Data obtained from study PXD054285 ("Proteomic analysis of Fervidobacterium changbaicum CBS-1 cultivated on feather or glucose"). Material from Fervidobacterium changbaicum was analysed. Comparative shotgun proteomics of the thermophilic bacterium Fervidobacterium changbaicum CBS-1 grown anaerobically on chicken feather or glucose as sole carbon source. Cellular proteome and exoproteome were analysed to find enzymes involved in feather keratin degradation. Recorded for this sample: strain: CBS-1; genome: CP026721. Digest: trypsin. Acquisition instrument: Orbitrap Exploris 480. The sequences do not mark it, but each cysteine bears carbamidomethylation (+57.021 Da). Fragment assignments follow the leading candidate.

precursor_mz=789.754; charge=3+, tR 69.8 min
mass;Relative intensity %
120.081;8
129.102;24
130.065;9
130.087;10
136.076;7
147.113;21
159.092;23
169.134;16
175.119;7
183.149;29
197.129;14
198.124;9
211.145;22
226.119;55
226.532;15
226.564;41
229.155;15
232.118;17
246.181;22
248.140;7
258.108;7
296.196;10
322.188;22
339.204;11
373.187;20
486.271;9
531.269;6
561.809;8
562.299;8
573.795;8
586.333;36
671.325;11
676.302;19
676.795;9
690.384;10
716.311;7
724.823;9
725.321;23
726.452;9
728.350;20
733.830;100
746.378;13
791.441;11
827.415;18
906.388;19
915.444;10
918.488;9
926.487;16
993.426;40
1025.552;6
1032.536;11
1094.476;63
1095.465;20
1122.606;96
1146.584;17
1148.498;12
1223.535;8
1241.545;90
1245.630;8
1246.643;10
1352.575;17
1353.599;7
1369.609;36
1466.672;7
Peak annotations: 175.119: y1, 322.188: y2, 671.325: y5, 728.350: y6, 827.415: y7, 926.487: y8, 1025.552: y9, 1122.606: y10, 561.809: y10 2+, 690.384: b6, 918.488: b8, 1032.536: b9, 1146.584: b10, 573.795: b10 2+, 211.145: b2-NH3, 296.196: VPV internal, 120.081: imm F, 136.076: imm Y
Putative peptide: KVADYLVENNVPVVVGPHDFR [99%]
PTMs: none; Formula: C108H167N29O31; Calculated mass: 2366.2383 Da; Intensity explained: 24%; Bonds covered: 12 of 20; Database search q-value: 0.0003; Protein match: Amidohydrolase (CBS1_09760, A0ABX5QU55); Location: 254-274; Specificity: one end was not made by the enzyme; Order not shown by the fragments: K1-L6, V7-E8, P17-D19